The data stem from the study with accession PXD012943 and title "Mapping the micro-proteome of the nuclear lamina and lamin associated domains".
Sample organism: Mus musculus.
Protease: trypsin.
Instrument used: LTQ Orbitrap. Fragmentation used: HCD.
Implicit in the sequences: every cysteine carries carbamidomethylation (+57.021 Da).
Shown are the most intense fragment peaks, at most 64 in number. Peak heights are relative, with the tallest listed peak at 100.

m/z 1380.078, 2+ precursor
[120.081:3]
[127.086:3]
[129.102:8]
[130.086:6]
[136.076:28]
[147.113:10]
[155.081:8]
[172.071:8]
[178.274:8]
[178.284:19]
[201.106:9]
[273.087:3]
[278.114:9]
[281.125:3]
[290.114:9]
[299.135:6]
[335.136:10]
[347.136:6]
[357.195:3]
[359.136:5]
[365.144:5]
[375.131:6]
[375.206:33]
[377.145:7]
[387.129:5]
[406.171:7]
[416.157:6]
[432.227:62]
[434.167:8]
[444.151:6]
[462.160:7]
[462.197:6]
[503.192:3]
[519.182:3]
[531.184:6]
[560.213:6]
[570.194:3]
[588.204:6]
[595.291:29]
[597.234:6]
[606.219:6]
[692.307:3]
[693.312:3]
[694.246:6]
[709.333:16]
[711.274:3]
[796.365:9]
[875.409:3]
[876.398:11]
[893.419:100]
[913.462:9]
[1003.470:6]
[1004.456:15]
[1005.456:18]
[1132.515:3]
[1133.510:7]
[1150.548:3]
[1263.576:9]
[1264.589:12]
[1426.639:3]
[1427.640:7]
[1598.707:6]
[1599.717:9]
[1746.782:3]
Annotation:
- 120.081: immonium F
- 127.086: GP-CO internal
- 129.102: y1-H2O
- 130.086: y1-NH3
- 136.076: immonium Y
- 147.113: y1
- 155.081: GP internal
- 172.071: b2
- 278.114: NY internal
- 281.125: PSN-H2O internal
- 299.135: PSN internal
- 335.136: b3
- 347.136: SYN-H2O internal
- 357.195: y3-H2O
- 365.144: SYN internal
- 375.131: b4-NH3
- 375.206: y3
- 377.145: NDF internal
- 406.171: YNQ internal
- 432.227: y4
- 434.167: NDFG internal
- 462.160: b5-NH3
- 462.197: PSNY internal
- 519.182: b6-NH3
- 595.291: y5
- 606.219: b7-NH3
- 692.307: y6-NH3
- 709.333: y6
- 796.365: y7
- 875.409: y8-H2O
- 876.398: y8-NH3
- 893.419: y8
- 1003.470: y9-H2O
- 1004.456: y9-NH3
- 1005.456: y9-NH3 isotope
- 1132.515: y10-NH3
- 1263.576: y11
- 1264.589: y11 isotope
- 1426.639: y12
Ranked matches:
  GNYGSGSYNDFGNYNQQPSNYGPMK (very likely, 90%)
Modifications: none; Theoretical neutral mass: 2758.1354 Da; Explained intensity: 76%; From protein: Heterogeneous nuclear ribonucleoproteins A2/B1 (Hnrnpa2b1, O88569); Species: Mus musculus; Neutral mass: 2758.141 Da; Cleavage: one end was not made by the enzyme; Order not shown by the fragments: G1-N2, G4-N13, N15-Q17, P23-M24